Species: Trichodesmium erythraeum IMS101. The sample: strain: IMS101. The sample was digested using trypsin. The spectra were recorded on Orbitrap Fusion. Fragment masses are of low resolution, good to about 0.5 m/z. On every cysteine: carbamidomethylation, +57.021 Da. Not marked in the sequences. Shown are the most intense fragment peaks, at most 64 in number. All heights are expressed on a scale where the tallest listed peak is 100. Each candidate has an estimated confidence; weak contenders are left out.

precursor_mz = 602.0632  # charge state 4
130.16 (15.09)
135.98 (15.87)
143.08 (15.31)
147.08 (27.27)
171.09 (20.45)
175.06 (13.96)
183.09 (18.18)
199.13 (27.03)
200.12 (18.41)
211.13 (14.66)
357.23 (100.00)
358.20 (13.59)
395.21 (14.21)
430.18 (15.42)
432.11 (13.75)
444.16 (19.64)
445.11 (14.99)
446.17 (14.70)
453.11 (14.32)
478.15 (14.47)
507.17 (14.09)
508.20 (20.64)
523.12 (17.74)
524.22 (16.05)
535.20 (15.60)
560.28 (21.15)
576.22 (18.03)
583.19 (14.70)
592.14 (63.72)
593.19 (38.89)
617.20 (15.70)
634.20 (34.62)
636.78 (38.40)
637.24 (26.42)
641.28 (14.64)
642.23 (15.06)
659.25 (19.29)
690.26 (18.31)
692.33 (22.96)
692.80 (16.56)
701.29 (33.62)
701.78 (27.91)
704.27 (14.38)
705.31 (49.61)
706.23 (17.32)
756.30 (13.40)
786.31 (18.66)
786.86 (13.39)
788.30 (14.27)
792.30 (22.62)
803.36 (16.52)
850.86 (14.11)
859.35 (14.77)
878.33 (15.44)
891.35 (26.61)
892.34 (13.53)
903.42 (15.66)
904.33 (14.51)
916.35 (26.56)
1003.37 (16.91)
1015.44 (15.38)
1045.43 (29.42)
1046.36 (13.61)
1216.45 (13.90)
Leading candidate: KM(ox)CVGIEGLEGSIHGHDVIPLK (0.99)
Elemental formula: C104H173N29O32S2
Theoretical neutral mass: 2404.2243 Da
Matched intensity: 34%
Bonds covered: 10 of 21
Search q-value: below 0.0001
Species: Trichodesmium erythraeum
Order not shown by the fragments: K1-V4, G11-I13, H14-I19, P20-L21
Annotated peaks: {"y1": 147.08, "y3": 357.23, "y3 isotope": 358.20, "a4": 507.17, "b4": 535.20, "b5": 592.14, "y12++": 636.78, "y13++": 701.29, "b6": 705.31, "b6 isotope": 706.23, "y15++": 786.31, "y16++": 850.86, "b8": 891.35, "b8 isotope": 892.34, "y9": 1015.44}